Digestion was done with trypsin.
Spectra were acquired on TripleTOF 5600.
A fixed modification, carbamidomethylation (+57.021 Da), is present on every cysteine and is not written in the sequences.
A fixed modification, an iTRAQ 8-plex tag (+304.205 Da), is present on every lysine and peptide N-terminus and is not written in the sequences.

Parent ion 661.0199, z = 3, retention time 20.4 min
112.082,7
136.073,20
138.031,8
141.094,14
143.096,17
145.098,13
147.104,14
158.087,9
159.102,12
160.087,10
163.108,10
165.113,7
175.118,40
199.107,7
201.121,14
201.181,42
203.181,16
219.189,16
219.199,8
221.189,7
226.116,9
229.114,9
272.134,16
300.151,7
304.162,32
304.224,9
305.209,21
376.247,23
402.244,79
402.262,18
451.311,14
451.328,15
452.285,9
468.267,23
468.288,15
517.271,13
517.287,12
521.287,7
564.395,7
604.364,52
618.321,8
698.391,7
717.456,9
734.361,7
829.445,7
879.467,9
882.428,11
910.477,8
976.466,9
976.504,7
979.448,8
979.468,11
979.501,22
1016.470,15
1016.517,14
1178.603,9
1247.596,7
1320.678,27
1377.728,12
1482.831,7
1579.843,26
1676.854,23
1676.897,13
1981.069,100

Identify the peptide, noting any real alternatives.
* ALDIERPTYTN(+0.98)LNR: 98%

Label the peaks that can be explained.
| m/z | ion |
|---|---|
| 175.118 | y1 |
| 272.134 | y2-NH3 |
| 376.247 | b1 |
| 402.244 | y3 |
| 517.271 | y4 |
| 604.364 | b3 |
| 618.321 | y5 |
| 717.456 | b4 |
| 882.428 | y7 |
| 979.501 | y8 |
| 1247.596 | y10-NH3 |
| 1377.728 | y11 |
| 1579.843 | b11 |
| 1981.069 | parent |

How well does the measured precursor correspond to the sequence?
m/z (calc) = 661.0267; error = -10.3 ppm.

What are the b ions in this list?
b1, b3, b4 and b11.

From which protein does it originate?
Tubulin alpha chain (Ahy_B10g106512, A0A444XB67), residues 216 to 229.

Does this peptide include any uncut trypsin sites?
Missed sites: 0.